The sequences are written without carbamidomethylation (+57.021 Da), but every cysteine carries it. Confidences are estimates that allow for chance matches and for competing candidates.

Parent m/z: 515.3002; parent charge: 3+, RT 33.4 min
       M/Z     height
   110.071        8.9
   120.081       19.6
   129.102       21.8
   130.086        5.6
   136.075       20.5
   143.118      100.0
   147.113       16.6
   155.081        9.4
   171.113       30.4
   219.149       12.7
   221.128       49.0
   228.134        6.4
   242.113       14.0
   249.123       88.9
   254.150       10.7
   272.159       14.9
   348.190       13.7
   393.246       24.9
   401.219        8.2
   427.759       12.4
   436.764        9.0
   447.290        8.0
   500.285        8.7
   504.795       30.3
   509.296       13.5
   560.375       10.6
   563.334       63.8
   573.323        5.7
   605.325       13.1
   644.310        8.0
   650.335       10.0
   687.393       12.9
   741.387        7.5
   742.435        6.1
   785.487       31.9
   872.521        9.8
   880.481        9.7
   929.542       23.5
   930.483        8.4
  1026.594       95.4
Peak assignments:
m/z 147.113: y1 +K
m/z 447.290: y4 +TAK
m/z 560.375: y5 +L
m/z 785.487: y7 +PQ
m/z 393.246: y7++
m/z 872.521: y8 +S
m/z 436.764: y8++
m/z 929.542: y9 +G
m/z 1026.594: y10 +P
m/z 563.334: y11++ +V
m/z 687.393: y13++ +TF
m/z 171.113: b2 +GI
m/z 272.159: b3 +T
m/z 129.102: y1-H2O
m/z 130.086: y1-NH3
m/z 427.759: y8-H2O++
m/z 504.795: y10-H2O++
m/z 254.150: b3-H2O
m/z 401.219: b4-H2O
m/z 500.285: b5-H2O
m/z 741.387: b8-H2O
m/z 143.118: a2
m/z 509.296: precursor-H2O+++
m/z 155.081: int(PG)
m/z 221.128: int(TF-CO)
m/z 242.113: int(PGS)
m/z 249.123: int(TF)
m/z 348.190: int(TFV)
m/z 120.081: F immonium
Proposed peptides:
1) GITFVPGSPQLTAKK, firm
Modified residues: none | Elemental formula: C71H118N18O20 | Monoisotopic mass: 1542.8770 Da | Cleavage: one end was not made by the enzyme | Order taken from the database: G1-I2, P9-Q10, T12-K14

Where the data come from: MS instrument: Orbitrap Fusion ETD | fragmentation: HCD. The sample consists of synthetic peptides.